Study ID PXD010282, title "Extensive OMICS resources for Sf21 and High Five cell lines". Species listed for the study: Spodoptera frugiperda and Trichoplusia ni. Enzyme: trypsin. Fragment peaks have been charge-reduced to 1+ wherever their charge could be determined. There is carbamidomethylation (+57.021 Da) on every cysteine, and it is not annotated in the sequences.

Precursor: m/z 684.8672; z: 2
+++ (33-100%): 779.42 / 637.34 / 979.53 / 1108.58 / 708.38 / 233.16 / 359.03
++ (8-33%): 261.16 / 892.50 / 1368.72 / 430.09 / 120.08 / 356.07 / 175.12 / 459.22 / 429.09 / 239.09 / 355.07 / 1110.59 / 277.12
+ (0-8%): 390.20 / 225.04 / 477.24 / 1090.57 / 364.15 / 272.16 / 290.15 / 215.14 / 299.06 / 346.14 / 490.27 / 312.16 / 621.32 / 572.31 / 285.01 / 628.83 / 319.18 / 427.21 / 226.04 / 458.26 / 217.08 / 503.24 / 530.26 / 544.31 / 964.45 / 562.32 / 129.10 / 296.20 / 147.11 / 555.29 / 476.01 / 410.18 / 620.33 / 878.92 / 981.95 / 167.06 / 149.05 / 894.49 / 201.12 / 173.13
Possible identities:
* LFESLAAPLHDR | 0.99
PTMs: none; Theoretical neutral mass: 1367.7197 Da; Explained intensity: 78%; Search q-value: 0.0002
Peak labels:
- y7, 779.42
- y5, 637.34
- y9, 979.53
- y10, 1108.58
- y6, 708.38
- a2, 233.16
- b2, 261.16
- y8, 892.50
- prec, 1368.72
- Imm-F, 120.08
- y1, 175.12
- b4-H2O, 459.22
- internal-FE, 277.12
- b3, 390.20
- b4, 477.24
- y10-H2O, 1090.57
- internal-FES, 364.15
- internal-SLA, 272.16
- y2, 290.15
- internal-FES-H2O, 346.14
- y9²⁺, 490.27
- b5-H2O, 572.31
- y3, 427.21
- internal-ES, 217.08
- y3-NH3, 410.18
- internal-SL, 201.12
- internal-SL-CO, 173.13